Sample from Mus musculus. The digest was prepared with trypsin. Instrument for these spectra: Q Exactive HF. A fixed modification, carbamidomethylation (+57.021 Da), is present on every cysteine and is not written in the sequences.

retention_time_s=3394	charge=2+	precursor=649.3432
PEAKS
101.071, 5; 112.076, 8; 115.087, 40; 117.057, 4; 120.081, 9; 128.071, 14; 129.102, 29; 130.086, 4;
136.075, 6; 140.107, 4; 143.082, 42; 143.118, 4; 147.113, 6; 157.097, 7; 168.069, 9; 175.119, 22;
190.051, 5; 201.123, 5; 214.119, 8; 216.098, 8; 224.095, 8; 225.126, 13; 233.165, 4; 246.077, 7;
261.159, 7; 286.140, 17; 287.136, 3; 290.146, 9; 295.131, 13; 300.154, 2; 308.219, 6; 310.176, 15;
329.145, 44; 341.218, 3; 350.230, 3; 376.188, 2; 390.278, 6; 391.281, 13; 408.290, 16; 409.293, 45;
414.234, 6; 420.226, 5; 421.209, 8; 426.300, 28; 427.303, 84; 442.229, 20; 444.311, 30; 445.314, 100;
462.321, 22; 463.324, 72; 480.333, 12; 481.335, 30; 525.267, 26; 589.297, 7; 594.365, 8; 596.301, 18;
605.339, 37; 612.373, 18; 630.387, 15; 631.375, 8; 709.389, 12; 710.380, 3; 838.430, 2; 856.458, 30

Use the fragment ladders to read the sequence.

The precursor has m/z 649.3432 and charge 2+, which gives a neutral mass of 1296.672 Da.

The y ions, taken from the C-terminus, build up from water plus a proton (19.018):
y1 147.113: +128.095 = K
y2 310.176: +163.063 = Y
y4 525.267: +215.091 = a gap (could be N + T, or Q + S, in either order)
y5 596.301: +71.034 = A
y6 709.389: +113.088 = L/I
y7 856.458: +147.069 = F
Going from the last y ion to the whole peptide (MH+): 441.22 = a gap, left open

b series (read from the N-terminus; start 1.007, a proton):
b ion 143.082: +142.075 = possibly A + A
b ion 214.119: +71.037 = A
b ion 329.145: +115.026 = D
b ion 442.229: +113.084 = L/I
b ion 589.297: +147.068 = F

Result: [142.075 Da]ADLFLA[215.091 Da]YK, incomplete where a mass is shown. Leu and Ile weigh the same, so both are written L.

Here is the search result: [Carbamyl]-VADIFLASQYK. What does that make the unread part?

[Carbamyl]-V accounts for the 142.075 gap (calc. 142.074).
SQ accounts for the 215.091 gap (calc. 215.091).
Peptide mass: 1296.671 Da (calculated).

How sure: very likely
Explained peaks: 101.071 immonium Q | 115.087 a1 | 120.081 immonium F | 129.102 y1-H2O | 130.086 y1-NH3 | 136.075 immonium Y | 143.082 b1 | 147.113 y1 | 214.119 b2 | 287.136 internal ASQ | 300.154 internal ADI | 310.176 y2 | 329.145 b3 | 376.188 internal DIF | 414.234 a4 | 420.226 y3-H2O | 421.209 y3-NH3 | 442.229 b4 | 525.267 y4 | 589.297 b5 | 596.301 y5 | 709.389 y6 | 856.458 y7